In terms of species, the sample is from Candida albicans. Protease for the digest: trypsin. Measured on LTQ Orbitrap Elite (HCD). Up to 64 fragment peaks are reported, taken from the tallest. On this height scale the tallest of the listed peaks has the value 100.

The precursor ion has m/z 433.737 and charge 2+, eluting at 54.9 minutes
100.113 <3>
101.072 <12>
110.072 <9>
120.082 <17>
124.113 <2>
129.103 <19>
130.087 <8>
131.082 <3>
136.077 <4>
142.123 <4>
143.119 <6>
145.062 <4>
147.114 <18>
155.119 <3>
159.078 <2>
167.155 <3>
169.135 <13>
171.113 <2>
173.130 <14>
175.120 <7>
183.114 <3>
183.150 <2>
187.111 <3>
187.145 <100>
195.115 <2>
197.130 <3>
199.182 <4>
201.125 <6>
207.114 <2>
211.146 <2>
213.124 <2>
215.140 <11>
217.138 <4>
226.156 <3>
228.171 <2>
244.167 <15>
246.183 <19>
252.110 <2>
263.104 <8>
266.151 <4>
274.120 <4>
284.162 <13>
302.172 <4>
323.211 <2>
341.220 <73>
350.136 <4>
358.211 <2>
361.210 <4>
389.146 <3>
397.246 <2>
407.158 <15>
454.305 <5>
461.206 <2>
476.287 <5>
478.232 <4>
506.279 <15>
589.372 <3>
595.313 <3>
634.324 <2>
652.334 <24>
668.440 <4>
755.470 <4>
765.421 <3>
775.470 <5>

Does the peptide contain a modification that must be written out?
No modification to report.

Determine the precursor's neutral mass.
The expression (m/z − 1.00728) × 2 evaluates to 865.459 Da.

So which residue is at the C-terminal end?
K = lysine.

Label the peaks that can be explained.
y1 +K 147.114
y2 +V 246.183
y3 +D 361.210
y5 +SF 595.313
y6 +G 652.334
y7 +L 765.421
b2 +TL 215.140
y1-H2O 129.103
y1-NH3 130.087
y2-H2O 228.171
y6-H2O 634.324
b2-H2O 197.130
a2 187.145
a3 244.167
internal LG-CO 143.119
internal GS 145.062
internal LG 171.113
internal FD 263.104
internal SFD 350.136
internal GSFD 407.158
immonium F 120.082

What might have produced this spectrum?
TLGSFDVK (prob. 99%)

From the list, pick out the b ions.
b2.